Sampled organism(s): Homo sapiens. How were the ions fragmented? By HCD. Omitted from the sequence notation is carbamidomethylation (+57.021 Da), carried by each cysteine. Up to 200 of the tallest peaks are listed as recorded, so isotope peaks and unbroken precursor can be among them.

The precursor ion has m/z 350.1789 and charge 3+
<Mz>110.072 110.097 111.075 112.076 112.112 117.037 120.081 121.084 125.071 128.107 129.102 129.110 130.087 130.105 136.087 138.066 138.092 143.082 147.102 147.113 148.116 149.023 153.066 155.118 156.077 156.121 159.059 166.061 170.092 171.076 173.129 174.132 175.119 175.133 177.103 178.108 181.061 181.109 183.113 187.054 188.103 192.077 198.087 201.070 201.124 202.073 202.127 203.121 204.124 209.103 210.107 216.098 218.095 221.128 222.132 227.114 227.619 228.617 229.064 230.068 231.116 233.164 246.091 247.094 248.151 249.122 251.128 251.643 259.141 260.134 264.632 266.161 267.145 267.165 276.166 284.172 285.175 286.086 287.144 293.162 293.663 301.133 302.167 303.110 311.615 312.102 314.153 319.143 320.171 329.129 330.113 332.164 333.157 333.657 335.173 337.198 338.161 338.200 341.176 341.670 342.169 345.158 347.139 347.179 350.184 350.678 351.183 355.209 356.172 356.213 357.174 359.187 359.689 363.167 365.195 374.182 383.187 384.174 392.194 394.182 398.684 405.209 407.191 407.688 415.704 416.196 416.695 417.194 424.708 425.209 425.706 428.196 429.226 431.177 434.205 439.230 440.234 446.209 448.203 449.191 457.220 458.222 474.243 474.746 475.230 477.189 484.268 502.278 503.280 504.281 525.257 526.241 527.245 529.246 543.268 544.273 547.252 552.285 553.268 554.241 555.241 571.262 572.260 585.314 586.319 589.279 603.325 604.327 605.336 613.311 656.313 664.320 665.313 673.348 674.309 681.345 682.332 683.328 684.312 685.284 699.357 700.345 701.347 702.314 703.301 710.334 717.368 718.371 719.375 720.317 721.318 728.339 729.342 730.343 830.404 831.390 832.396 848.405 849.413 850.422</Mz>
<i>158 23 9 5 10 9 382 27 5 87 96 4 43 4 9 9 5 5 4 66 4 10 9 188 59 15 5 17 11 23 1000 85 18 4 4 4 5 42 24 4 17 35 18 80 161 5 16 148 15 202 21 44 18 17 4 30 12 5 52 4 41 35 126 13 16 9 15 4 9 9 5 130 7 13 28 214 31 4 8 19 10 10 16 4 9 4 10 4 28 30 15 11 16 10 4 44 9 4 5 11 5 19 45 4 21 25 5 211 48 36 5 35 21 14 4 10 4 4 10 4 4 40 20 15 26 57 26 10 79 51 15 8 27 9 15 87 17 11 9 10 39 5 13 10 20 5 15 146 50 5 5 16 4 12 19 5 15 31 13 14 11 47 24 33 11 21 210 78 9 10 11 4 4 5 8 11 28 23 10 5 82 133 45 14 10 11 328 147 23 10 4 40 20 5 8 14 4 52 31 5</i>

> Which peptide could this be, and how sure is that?
- TVMNTFAHK (confidence 99%)

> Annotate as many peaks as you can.
110.072 = imm H, 111.075 = imm H iso1, 120.081 = imm F, 121.084 = imm F iso1, 129.102 = y1-H2O, 130.087 = y1-NH3, 130.105 = y1-H2O iso1, 147.113 = y1, 148.116 = y1 iso1, 173.129 = a2, 174.132 = a2 iso1, 175.133 = a2 iso2, 178.108 = y3++, 181.109 = internal AH-CO, 183.113 = b2-H2O, 188.103 = internal NT-CO, 198.087 = internal NT-H2O, 201.124 = b2, 202.127 = b2 iso1, 203.121 = internal VM-CO, 204.124 = internal VM-CO iso1, 209.103 = internal AH, 210.107 = internal AH iso1, 216.098 = internal NT, 218.095 = internal MN-CO, 221.128 = internal TF-CO, 222.132 = internal TF-CO iso1, 231.116 = internal VM, 246.091 = internal MN, 247.094 = internal MN iso1, 249.122 = internal TF, 251.643 = y4++, 266.161 = y2-H2O, 267.145 = y2-NH3, 267.165 = y2-H2O iso1, 284.172 = y2, 285.175 = y2 iso1, 293.162 = y5-H2O++, 293.663 = y5-H2O++ iso1, 302.167 = y5++, 314.153 = b3-H2O, 329.129 = internal MNT-H2O, 332.164 = b3, 337.198 = y3-H2O, 338.200 = y3-H2O iso1, 345.158 = internal VMN, 347.139 = internal MNT, 355.209 = y3, 356.172 = internal FAH, 356.213 = y3 iso1, 357.174 = internal FAH iso1, 359.187 = y6++, 359.689 = y6++ iso1, 363.167 = internal NTF, 415.704 = y7-H2O++, 416.196 = y7-NH3++, 416.695 = y7-NH3++ iso1, 417.194 = y7-NH3++ iso2, 424.708 = y7++, 425.209 = y7++ iso1, 428.196 = b4-H2O, 434.205 = internal NTFA, 446.209 = b4, 457.220 = internal TFAH, 458.222 = internal TFAH iso1, 474.243 = y8++, 474.746 = y8++ iso1, 484.268 = y4-H2O, 502.278 = y4, 503.280 = y4 iso1, 504.281 = y4 iso2, 529.246 = b5-H2O, 547.252 = b5, 585.314 = y5-H2O, 586.319 = y5-H2O iso1, 603.325 = y5, 604.327 = y5 iso1, 605.336 = y5 iso2, 699.357 = y6-H2O, 700.345 = y6-NH3, 701.347 = y6-NH3 iso1, 717.368 = y6, 718.371 = y6 iso1, 719.375 = y6 iso2, 830.404 = y7-H2O, 831.390 = y7-NH3, 832.396 = y7-NH3 iso1, 848.405 = y7, 849.413 = y7 iso1, 850.422 = y7 iso2